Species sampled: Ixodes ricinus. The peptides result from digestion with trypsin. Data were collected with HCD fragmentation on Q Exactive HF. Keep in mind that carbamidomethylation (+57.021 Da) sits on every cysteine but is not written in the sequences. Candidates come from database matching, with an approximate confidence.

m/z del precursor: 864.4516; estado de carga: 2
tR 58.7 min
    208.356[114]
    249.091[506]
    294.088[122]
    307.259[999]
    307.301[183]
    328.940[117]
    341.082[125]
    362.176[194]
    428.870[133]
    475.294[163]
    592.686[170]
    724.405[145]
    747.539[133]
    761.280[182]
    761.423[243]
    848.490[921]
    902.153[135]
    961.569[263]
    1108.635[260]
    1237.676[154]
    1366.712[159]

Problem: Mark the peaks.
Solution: 249.091 b2, 362.176 b3, 475.294 y4, 848.490 y7, 961.569 y8, 1108.635 y9, 1237.676 y10, 1366.712 y11

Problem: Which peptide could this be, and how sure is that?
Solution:
1. M(ox)TLEEFLPIYSQIK | 99%

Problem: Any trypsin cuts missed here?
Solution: None.

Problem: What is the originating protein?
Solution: Putative myosin alkali light chain protein (A0A0K8RL71), residues 62 to 75; it is shared, with other genes numbering 1.